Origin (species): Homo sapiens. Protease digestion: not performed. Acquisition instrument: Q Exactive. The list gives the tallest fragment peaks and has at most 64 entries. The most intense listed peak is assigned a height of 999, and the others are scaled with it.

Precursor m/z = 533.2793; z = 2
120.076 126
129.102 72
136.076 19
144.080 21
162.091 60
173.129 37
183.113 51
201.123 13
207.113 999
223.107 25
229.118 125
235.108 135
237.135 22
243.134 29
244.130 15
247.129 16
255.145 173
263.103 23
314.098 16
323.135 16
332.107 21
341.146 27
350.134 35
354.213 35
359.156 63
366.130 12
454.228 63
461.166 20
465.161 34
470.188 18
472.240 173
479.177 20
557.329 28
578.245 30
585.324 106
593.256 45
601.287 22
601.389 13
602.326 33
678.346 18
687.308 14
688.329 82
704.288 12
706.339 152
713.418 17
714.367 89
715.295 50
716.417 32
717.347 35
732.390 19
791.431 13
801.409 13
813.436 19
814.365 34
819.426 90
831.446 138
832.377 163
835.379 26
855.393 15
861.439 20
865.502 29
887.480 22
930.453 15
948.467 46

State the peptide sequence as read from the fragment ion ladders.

With m/z 533.2793 and charge 2+, the precursor has a neutral mass of 1064.544 Da.

y ladder from the C-terminus, baseline water + proton = 19.018:
y2 247.129: +228.111 = perhaps D + L/I, or E + V, or M + P (order unknown)
y(n) 601.389: +354.260 = a stretch that the mass alone does not identify
y(n) 716.417: +115.028 = D
y(n) 831.446: +115.029 = D
Beyond the last y ion, up to the whole peptide (MH+): 234.11 = perhaps A + Y, or F + S, or H + P (order unknown)

The b ions, taken from the N-terminus, build up from a proton (1.007):
b2 235.108: +234.101 = perhaps A + Y, or F + S, or H + P (order unknown)
b3 350.134: +115.026 = D
b4 465.161: +115.027 = D
b5 593.256: +128.095 = K
b6 706.339: +113.083 = L/I
b7 819.426: +113.087 = L/I
b8 948.467: +129.041 = E
Delta (MH+ - H2O - last b): 99.07 = V

Partial sequence: [234.101]DDKLLEV. Mass does not tell L from I, so L stands for either.

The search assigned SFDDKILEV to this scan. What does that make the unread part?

234.101 Da is SF, whose residues add up to 234.100.
Calculated mass 1064.539 Da; observed 1064.544 Da.

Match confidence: 99%
Matched peaks:
a2 207.113
y2-H2O 229.118
b2 235.108
internal-LE 243.134
internal-DK 244.130
y2 247.129
internal-FD 263.103
b3 350.134
internal-DDK 359.156
b4 465.161
internal-DDKI 472.240
b5 593.256
y5 601.389
a6 678.346
b6-H2O 688.329
b6 706.339
y6 716.417
a7 791.431
b7-H2O 801.409
y7-H2O 813.436
b7 819.426
y7 831.446
b8-H2O 930.453
b8 948.467